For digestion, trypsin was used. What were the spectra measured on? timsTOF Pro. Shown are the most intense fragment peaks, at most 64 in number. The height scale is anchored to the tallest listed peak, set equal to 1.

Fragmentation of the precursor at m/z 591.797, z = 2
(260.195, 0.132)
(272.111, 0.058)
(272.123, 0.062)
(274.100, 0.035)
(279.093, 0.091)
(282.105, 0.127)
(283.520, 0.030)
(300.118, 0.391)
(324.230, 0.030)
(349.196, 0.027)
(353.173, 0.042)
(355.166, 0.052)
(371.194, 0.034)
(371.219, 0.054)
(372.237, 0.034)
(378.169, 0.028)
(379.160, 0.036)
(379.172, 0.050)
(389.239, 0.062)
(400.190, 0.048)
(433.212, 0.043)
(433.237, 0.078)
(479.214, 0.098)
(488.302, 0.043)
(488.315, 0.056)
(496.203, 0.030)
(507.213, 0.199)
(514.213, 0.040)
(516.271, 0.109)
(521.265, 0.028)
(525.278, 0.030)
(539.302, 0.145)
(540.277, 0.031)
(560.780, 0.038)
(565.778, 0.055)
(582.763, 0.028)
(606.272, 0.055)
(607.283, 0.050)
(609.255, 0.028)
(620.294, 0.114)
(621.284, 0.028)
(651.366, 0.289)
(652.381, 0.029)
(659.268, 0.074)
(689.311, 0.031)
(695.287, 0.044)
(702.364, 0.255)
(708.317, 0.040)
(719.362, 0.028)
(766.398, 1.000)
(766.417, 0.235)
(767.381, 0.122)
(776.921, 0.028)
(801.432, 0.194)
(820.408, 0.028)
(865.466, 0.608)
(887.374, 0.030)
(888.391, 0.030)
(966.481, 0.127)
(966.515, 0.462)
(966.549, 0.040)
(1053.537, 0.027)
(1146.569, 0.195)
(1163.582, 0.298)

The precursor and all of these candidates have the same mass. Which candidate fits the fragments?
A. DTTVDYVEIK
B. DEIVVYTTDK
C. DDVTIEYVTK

(A)
Matched b and y ions per candidate: 9 for A, 2 for B and 0 for C.

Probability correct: 99%
Explained peaks: y2 260.195, b3-H2O 300.118, internal VDY 378.169, y3 389.239, y7++ 433.237, internal TVDY 479.214, y4 488.302, b5-H2O 514.213, y9-H2O++ 525.278, y5 651.366, b6 695.287, y6 766.398, y7 865.466, y8 966.515